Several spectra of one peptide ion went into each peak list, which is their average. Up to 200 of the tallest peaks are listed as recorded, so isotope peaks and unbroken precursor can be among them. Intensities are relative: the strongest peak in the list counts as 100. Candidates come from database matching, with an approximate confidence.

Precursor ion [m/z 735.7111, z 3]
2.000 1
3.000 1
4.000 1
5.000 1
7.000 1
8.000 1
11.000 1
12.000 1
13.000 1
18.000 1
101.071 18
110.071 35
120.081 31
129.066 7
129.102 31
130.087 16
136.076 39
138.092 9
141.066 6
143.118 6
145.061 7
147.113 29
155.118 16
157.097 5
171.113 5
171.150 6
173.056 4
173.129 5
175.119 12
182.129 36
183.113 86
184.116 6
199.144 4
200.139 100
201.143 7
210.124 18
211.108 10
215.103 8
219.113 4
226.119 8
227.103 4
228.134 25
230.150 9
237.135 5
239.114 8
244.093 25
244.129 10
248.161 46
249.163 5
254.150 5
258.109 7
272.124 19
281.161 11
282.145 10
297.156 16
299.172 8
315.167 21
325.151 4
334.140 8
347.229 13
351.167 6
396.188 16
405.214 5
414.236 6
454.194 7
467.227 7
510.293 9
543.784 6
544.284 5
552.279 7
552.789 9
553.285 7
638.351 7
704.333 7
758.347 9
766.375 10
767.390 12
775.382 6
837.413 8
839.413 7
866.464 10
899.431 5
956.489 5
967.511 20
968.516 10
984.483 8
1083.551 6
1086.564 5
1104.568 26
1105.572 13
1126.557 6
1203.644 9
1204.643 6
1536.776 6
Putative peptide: QVAN[Deamidated]GVVDAFVHTVEQYVTK (almost certain, 99%)
Mods: deamidation on N4; Calculated monoisotopic mass: 2204.1113 Da; Matched intensity: 73%; Backbone bonds with an ion: 13 of 19; Source protein: NADPH-dependent aldehyde reductase YqhD (yqhD, Q46856); Species: Escherichia coli; Residues whose order the peaks leave open: Q1-V2, N4-V7, D8-F10
Peak labels: a1 at 101.07, imm. H at 110.07, imm. F at 120.08, y1-H2O at 129.10, y1-NH3 at 130.09, imm. Y at 136.08, VA-CO internal at 143.12, N[Deamidated]G-CO internal at 145.06, y1 at 147.11, GV internal at 157.10, VA internal at 171.11, VV-CO internal at 171.15, N[Deamidated]G internal at 173.06, VV internal at 199.14, a2 at 200.14, a2 iso1 at 201.14, b2-H2O at 210.12, b2-NH3 at 211.11, VD internal at 215.10, AF internal at 219.11, b2 at 228.13, y2-H2O at 230.15, VH internal at 237.14, HT internal at 239.11, AN[Deamidated]G internal at 244.09, y2 at 248.16, y2 iso1 at 249.16, EQ internal at 258.11, N[Deamidated]GV internal at 272.12, b3-H2O at 281.16, b3-NH3 at 282.15, b3 at 299.17, DAF internal at 334.14, y3 at 347.23, b4-H2O at 396.19, b5-NH3 at 454.19, HTVE internal at 467.23, y4 at 510.29, y9-H2O++ at 543.78, y9-H2O++ iso1 at 544.28, b6-H2O at 552.28, y9++ at 552.79, y9++ iso1 at 553.29, y5 at 638.35, b8-H2O at 766.38, y6 at 767.39, b15-H2O++ at 775.38, b9-H2O at 837.41, b16-H2O++ at 839.41, y7 at 866.46, y8 at 967.51, y8 iso1 at 968.52, b10-H2O at 984.48, b11-H2O at 1083.55, y9-H2O at 1086.56, y9 at 1104.57, y9 iso1 at 1105.57, y10 at 1203.64, y10 iso1 at 1204.64, y13 at 1536.78

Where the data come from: Sample: Escherichia coli. For these spectra the fragmentation method was HCD.